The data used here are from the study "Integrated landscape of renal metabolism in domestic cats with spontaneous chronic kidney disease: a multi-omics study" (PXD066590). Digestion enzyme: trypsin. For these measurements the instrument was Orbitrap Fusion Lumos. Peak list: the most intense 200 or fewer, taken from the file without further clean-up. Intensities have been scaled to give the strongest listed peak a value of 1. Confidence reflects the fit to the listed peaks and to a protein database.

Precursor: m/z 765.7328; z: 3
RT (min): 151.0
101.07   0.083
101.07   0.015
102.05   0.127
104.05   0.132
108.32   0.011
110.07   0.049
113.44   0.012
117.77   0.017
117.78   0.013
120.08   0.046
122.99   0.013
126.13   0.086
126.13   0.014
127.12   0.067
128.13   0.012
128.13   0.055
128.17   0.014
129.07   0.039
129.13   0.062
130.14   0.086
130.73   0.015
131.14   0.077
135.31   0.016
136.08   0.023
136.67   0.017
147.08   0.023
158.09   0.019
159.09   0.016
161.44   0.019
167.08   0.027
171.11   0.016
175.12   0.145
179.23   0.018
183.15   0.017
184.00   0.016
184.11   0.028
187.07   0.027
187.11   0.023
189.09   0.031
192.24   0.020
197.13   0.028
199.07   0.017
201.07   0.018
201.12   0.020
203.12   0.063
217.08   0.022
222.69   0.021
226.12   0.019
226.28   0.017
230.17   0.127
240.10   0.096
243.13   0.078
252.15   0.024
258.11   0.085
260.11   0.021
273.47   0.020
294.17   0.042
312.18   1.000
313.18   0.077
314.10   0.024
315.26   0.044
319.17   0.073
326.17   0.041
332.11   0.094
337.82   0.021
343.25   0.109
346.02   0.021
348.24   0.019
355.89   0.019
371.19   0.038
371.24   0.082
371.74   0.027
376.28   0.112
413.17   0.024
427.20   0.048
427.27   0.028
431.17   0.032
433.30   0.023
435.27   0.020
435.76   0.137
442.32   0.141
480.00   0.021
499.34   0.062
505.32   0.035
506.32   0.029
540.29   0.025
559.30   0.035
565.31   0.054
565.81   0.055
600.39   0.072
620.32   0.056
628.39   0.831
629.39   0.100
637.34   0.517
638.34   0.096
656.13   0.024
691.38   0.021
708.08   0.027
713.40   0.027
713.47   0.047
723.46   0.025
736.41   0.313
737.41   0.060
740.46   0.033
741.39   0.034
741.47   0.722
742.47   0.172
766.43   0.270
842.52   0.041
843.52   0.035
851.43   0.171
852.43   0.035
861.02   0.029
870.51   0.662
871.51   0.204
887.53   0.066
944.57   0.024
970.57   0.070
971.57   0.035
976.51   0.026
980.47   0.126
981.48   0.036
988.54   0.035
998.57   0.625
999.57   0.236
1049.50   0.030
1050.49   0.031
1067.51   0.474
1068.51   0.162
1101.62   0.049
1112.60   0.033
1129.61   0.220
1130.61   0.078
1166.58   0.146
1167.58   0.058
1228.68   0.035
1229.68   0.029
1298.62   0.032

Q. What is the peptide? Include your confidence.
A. [+229.1629]-IVGELEQMVSEDVPLDHR
Est. probability: 0.99

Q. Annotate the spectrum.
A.
175.12 y1
312.18 y2
427.20 y3
540.29 y4
637.34 y5
319.17 y5(2+)
736.41 y6
851.43 y7
980.47 y8
1067.51 y9
1166.58 y10
343.25 b1
442.32 b2
499.34 b3
628.39 b4
741.47 b5
870.51 b6
998.57 b7
1129.61 b8
1228.68 b9
158.09 y1-NH3
294.17 y2-H2O
620.32 y5-NH3
1049.50 y9-H2O
1050.49 y9-NH3
723.46 b5-H2O
315.26 a1
600.39 a4
713.47 a5
842.52 a6
970.57 a7
1101.62 a8
187.07 internal GE
187.11 internal VS
189.09 internal SE-CO
197.13 internal VP
199.07 internal SE-H2O
217.08 internal SE
240.10 internal EQ-H2O
243.13 internal EL
258.11 internal EQ
260.11 internal QM
314.10 internal SED-H2O
326.17 internal PLD
332.11 internal SED
371.19 internal LEQ
431.17 internal VSED
101.07 imm(Q)
102.05 imm(E)
104.05 imm(M)
110.07 imm(H)
230.17 intact tag
126.13 tag reporter
126.13 tag reporter
127.12 tag reporter
128.13 tag reporter
128.13 tag reporter
129.13 tag reporter
130.14 tag reporter
131.14 tag reporter
313.18 y2 iso1
629.39 b4 iso1
638.34 y5 iso1
737.41 y6 iso1
742.47 b5 iso1
843.52 a6 iso1
852.43 y7 iso1
871.51 b6 iso1
971.57 a7 iso1
981.48 y8 iso1
999.57 b7 iso1
1068.51 y9 iso1
1130.61 b8 iso1
1167.58 y10 iso1
1229.68 b9 iso1

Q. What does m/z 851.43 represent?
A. The ion y7 accounts for m/z 851.43: the last 7 residues (DVPLDHR), charge 1+.

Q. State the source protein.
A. Vigilin (HDLBP, A0ABI7XHM9), residues 1120 to 1137.

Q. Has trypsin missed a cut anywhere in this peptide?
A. Zero.